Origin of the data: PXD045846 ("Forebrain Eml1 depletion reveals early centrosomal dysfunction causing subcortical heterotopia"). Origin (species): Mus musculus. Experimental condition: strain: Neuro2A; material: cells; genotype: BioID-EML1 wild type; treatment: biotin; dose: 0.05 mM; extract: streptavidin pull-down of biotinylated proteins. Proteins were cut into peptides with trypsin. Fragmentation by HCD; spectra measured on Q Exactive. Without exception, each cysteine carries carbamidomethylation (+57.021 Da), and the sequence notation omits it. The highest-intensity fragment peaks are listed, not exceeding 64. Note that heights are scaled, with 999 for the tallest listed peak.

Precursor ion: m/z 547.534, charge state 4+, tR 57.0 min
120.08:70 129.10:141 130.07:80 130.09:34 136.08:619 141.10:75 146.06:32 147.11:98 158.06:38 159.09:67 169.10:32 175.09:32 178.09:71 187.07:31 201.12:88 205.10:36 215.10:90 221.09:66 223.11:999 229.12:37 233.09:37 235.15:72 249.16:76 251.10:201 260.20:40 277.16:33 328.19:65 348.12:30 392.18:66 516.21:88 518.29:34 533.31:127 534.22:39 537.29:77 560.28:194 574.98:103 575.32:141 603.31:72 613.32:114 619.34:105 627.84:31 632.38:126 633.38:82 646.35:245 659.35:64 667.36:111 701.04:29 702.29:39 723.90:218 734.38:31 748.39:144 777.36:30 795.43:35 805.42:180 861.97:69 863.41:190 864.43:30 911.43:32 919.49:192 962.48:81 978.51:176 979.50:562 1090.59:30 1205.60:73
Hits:
  SYVDLYLKDKVDETGNSLK [0.99]
Modified residues: none | Elemental formula: C97H155N23O34 | Matched intensity: 66% | Backbone bonds with an ion: 15 of 18 | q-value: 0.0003 | Protein match: DNA topoisomerase 2-alpha (Top2a, Q01320) | Species: Mus musculus | Order not fixed by the main ion series: S1-Y2, G15-S17
Ion assignments: a2 = 223.11 | immonium Y = 136.08 | y17^3 = 646.35 | y13^2 = 723.90 | b2 = 251.10 | y16^2 = 919.49 | y8 = 863.41 | y14^2 = 805.42 | y7 = 748.39 | y15^3+i = 575.32 | y1-18 = 129.10 | b10^2 = 613.32 | y12^2 = 667.36 | y6 = 619.34 | y15^3 = 574.98 | y1 = 147.11 | internal-VD = 215.10 | internal-SL = 201.12 | y9 = 962.48 | y14^3 = 537.29 | internal-LY-28 = 249.16 | y11 = 1205.60 | y11^2 = 603.31 | y15^2 = 861.97 | internal-DLY = 392.18 | internal-VDL = 328.19 | y2 = 260.20 | b2-18 = 233.09 | internal-DL = 229.12 | y1-17 = 130.09 | y5 = 518.29 | internal-LY = 277.16 | y10 = 1090.59